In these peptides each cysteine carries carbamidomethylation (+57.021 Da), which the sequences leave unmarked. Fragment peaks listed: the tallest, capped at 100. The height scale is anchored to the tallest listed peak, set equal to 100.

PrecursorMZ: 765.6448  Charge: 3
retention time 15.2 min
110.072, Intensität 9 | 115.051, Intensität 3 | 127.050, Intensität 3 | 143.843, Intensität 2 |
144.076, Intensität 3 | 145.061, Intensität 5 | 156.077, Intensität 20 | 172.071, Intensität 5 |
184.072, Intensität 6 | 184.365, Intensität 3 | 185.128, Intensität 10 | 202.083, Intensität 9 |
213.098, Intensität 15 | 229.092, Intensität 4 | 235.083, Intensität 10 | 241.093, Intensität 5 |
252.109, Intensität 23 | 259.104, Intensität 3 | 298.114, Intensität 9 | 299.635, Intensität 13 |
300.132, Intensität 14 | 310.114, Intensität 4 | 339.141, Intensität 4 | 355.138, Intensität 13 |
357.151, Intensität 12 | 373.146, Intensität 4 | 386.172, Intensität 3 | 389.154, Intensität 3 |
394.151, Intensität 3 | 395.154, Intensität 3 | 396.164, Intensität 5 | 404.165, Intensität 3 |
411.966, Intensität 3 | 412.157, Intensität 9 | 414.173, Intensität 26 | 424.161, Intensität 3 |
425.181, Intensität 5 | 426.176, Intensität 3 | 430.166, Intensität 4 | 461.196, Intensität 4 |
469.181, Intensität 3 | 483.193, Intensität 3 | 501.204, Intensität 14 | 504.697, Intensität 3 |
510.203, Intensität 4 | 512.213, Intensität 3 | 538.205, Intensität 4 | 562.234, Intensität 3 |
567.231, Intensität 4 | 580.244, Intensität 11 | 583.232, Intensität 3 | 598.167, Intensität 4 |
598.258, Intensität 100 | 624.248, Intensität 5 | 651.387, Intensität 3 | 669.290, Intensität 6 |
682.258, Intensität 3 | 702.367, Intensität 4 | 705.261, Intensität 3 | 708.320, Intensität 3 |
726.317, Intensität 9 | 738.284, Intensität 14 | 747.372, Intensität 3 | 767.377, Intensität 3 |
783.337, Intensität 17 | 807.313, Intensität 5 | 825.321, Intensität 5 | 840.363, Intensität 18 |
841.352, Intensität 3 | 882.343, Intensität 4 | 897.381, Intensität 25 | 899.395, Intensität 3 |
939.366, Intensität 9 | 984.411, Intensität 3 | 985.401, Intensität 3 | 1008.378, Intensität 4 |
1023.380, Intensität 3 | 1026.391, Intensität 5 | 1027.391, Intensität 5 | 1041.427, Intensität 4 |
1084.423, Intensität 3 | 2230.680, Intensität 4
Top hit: NHSGGGGGGGSGGSGGGGGSGGGGAPSGGSGH
Confidence: near certain, 99%
Not ruled out: none
Modifications: none
Molecular formula: C84H127N37O40
Mass error: +3.7 ppm
Cleavages seen: 25 of 31
Protein: Triple functional domain protein (TRIO, O75962)
Position in protein: 2289-2320
Residues the ladder does not order: N1-H2
Fragment annotation: 110.072 is Imm-H | 115.051 is int(GG) | 127.050 is int(SG-H2O) | 145.061 is int(SG) | 156.077 is y1 | 172.071 is int(GGG) | 184.072 is int(SGG-H2O) | 202.083 is int(SGG) | 213.098 is y2 | 229.092 is int(GGGG) | 235.083 is b2-NH3 | 252.109 is b2 | 259.104 is int(SGGG) | 299.635 is y7++ | 300.132 is y3 | 339.141 is b3 | 357.151 is y4 | 396.164 is b4 | 404.165 is b11-H2O++ | 414.173 is y5 | 483.193 is y6-H2O | 501.204 is y6 | 504.697 is b14-H2O++ | 510.203 is b6 | 512.213 is y14-H2O++ | 567.231 is b7 | 580.244 is y7-H2O | 598.258 is y7 | 624.248 is b8 | 669.290 is y8 | 726.317 is y9 | 738.284 is b10 | 783.337 is y10 | 807.313 is b11-H2O | 825.321 is b11 | 840.363 is y11 | 882.343 is b12 | 897.381 is y12 | 939.366 is b13 | 984.411 is y13 | 1008.378 is b14-H2O | 1026.391 is b14 | 1027.391 is b14 M+1 | 1041.427 is y14

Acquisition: The analysed material came from Homo sapiens. Fragmentation = HCD.